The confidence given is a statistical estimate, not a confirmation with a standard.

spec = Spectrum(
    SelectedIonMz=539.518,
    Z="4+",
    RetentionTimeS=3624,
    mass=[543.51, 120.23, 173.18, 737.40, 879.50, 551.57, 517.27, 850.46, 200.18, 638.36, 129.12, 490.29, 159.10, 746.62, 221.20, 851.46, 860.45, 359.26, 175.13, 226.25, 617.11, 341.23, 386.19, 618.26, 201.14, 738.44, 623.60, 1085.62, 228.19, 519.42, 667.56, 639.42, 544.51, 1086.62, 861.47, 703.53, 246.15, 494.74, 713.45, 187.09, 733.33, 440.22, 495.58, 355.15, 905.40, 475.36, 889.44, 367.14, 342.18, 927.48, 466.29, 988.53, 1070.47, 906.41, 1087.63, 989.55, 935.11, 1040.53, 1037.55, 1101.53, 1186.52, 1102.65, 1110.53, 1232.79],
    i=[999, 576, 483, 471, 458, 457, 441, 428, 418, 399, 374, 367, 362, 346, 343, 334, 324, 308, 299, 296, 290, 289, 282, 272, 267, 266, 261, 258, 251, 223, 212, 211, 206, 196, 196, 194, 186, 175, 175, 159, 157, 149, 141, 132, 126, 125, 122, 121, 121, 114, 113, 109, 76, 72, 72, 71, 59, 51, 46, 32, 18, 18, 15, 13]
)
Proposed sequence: HTM(+15.99)MFSATFPKEIQMLAR
Chance of being right: 80%
Competing matches: HTMM(+15.99)FSATFPKEIQMLAR (confidence 15%)
Peak assignments for the leading candidate: y1 at 175.13, b2-18 at 221.20, y2-18 at 228.19, y2 at 246.15, y3-18 at 341.23, y3 at 359.26, b3 at 386.19, y4 at 490.29, y8^2 at 494.74, b4 at 517.27, y9^2 at 543.51, y10^2 at 617.11, y11^2 at 667.56, b6-18 at 733.33, y13^2 at 746.62, y7 at 860.45, y7 13C at 861.47, b8-18 at 905.40, b8-18 13C at 906.41, y8 at 988.53, y8 13C at 989.55, b9 at 1070.47, y9 at 1085.62, y9 13C at 1086.62, y10 at 1232.79

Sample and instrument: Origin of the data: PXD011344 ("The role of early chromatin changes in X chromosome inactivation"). Material from Mus musculus was analysed. Recorded for this sample: strain: TX1072 female embryonic stem cell line or derived clone; material: embryonic stem cell nuclear extract; extract: anti-FLAG immunoprecipitation, on-bead digest. The protease used was trypsin. The fragmentation method was HCD, and the measurements were made on Orbitrap Fusion. The fragment scans are low resolution (about ±0.5 m/z).